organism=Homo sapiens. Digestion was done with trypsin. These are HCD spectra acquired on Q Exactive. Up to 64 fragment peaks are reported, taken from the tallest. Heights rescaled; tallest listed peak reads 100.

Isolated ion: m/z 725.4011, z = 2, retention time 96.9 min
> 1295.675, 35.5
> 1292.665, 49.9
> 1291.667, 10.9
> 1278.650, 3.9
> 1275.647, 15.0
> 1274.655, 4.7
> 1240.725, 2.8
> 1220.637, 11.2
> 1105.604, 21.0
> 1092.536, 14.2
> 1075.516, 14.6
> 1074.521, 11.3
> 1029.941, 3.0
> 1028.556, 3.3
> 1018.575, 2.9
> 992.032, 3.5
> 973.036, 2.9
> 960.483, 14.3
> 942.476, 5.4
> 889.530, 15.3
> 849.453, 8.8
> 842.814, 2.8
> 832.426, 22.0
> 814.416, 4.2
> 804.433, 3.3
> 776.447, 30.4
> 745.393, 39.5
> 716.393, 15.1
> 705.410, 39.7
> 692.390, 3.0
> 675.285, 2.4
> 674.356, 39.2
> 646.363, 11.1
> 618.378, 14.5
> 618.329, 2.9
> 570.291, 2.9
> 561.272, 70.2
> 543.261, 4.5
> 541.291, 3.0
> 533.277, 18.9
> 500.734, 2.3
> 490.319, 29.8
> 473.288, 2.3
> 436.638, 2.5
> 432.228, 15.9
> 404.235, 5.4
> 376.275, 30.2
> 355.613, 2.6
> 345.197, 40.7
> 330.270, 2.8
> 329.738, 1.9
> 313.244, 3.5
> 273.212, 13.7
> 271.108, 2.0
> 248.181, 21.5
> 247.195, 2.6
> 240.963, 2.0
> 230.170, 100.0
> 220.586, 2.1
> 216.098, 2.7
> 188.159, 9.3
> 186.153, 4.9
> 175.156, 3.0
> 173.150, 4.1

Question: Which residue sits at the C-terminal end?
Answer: Lysine, symbol K.

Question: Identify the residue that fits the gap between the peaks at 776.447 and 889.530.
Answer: The observed gap, 113.083, agrees with the residue mass of leucine or isoleucine (L/I), 113.084.

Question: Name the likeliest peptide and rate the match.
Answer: (tmt)-DSELASQNK(tmt), almost certain

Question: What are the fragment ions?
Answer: 216.098 -> SQ internal | 230.170 -> cleaved tag | 345.197 -> b1 | 376.275 -> y1 | 404.235 -> a2 | 432.228 -> b2 | 473.288 -> y2-NH3 | 490.319 -> y2 | 533.277 -> a3 | 543.261 -> b3-H2O | 561.272 -> b3 | 618.378 -> y3 | 646.363 -> a4 | 674.356 -> b4 | 705.410 -> y4 | 716.393 -> prec-H2O^2 | 745.393 -> b5 | 776.447 -> y5 | 804.433 -> a6 | 814.416 -> b6-H2O | 832.426 -> b6 | 889.530 -> y6 | 942.476 -> b7-H2O | 960.483 -> b7 | 1018.575 -> y7 | 1074.521 -> b8 | 1075.516 -> b8 13C | 1105.604 -> y8